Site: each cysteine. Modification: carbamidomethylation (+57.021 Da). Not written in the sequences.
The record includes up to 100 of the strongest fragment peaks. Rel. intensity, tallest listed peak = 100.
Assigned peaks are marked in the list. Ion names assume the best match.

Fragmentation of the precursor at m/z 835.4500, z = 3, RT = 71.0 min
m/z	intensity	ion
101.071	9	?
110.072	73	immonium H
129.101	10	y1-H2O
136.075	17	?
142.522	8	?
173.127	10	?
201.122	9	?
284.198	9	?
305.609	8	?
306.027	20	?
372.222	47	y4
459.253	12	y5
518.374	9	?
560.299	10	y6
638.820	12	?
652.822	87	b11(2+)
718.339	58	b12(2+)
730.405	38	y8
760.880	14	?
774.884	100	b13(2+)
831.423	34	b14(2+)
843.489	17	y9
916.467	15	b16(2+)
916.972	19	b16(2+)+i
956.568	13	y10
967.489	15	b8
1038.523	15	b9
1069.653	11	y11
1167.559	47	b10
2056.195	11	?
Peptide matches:
  (+26.02)-LARDEGWLAEHMLILGITSPAGK (possible)
Precursor neutral mass: 2503.328 Da

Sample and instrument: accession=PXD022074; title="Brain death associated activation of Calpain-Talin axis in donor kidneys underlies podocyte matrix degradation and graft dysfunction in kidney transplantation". Sample from Homo sapiens. Sample conditions: run type: fraction series; material: kidney cortex biopsy, pooled; fraction: gel slice 11. enzyme=trypsin. The mass spectrometer was Q Exactive HF.